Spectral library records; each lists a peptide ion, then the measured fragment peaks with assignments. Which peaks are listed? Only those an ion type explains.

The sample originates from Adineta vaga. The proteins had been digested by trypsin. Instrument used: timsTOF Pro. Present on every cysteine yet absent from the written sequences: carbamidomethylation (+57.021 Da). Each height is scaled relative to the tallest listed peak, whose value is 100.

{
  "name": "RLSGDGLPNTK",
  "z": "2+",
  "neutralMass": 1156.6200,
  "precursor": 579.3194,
  "mz": [1157.625, 699.380, 671.383, 459.259, 910.477, 529.274, 586.296, 442.234, 313.152, 1011.539, 1001.522, 888.435, 629.365],
  "intensity": [100, 27, 16, 10, 8, 6, 5, 2, 2, 2, 1, 1, 1],
  "ann": ["prec", "b7", "a7", "y4", "b9", "b5", "b6", "y4-NH3", "internal-PNT", "b10", "y10", "y9", "y6"]
}
Chance of being right: 99%

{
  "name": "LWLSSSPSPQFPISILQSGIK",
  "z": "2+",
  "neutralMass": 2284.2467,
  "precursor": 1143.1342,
  "mz": [2285.251, 1873.011, 674.354, 1055.645, 1986.092, 858.436, 806.458, 656.341, 645.390, 1698.940, 1083.547, 413.254, 1427.833, 845.511, 404.253, 1514.861, 569.308, 300.175, 2172.160, 500.287, 646.353, 373.186, 758.478, 840.428, 753.393, 1611.913, 557.274, 272.173],
  "intensity": [100, 13, 12, 12, 10, 9, 8, 8, 8, 7, 7, 6, 6, 5, 5, 4, 4, 3, 3, 3, 2, 2, 2, 2, 2, 2, 1, 1],
  "ann": ["prec", "y18", "b6", "y10", "y19", "b8", "y15(2+)", "b6-H2O", "y6", "y16", "b10", "b3", "y13", "y8", "y4", "y14", "b5-H2O", "b2", "y20", "b4", "a6", "internal-PQF", "y7", "b8-H2O", "b7-H2O", "y15", "internal-PSPQF", "a2"]
}
Chance of being right: 99%

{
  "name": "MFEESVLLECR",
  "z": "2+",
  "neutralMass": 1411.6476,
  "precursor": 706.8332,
  "mz": [690.361, 876.461, 1134.546, 577.276, 1005.503, 789.429, 251.122, 464.193, 408.160, 1281.617, 537.202, 279.117, 606.224, 335.151, 1116.535, 406.162, 624.233, 987.491, 723.303, 277.120, 1263.610, 695.308, 818.382, 259.092, 836.389, 493.194, 949.466, 446.183, 447.163, 673.332],
  "intensity": [100, 78, 66, 57, 56, 40, 31, 27, 19, 17, 14, 12, 10, 10, 10, 8, 8, 7, 6, 5, 4, 4, 4, 4, 3, 3, 2, 2, 2, 2],
  "ann": ["y5", "y7", "y9", "y4", "y8", "y6", "a2", "y3", "b3", "y10", "b4", "b2", "b5-H2O", "y2", "y9-H2O", "internal-FEE", "b5", "y8-H2O", "b6", "internal-FE", "y10-H2O", "a6", "b7-H2O", "internal-EE", "b7", "internal-FEES", "b8", "y3-H2O", "y3-NH3", "y5-NH3"]
}
Chance of being right: 99%

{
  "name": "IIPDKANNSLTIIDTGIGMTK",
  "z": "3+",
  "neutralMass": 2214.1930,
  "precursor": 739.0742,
  "mz": [1989.033, 822.404, 1149.623, 1971.021, 707.378, 935.488, 1048.567, 1167.633, 1873.966, 436.223, 606.324, 640.307, 2102.129, 412.220, 549.305, 953.510, 804.395, 1776.951, 459.250, 689.366, 917.475],
  "intensity": [100, 60, 37, 34, 31, 29, 18, 16, 14, 14, 13, 8, 7, 6, 6, 6, 6, 5, 4, 4, 4],
  "ann": ["y19", "y8", "y11", "y19-H2O", "y7", "y9", "y10", "b11", "y18-H2O", "y4", "y6", "internal-PDKANN", "y20", "internal-PDKA", "y5", "b9", "y8-H2O", "y17", "y9-H2O(2+)", "y7-H2O", "y9-H2O"]
}
Chance of being right: 99%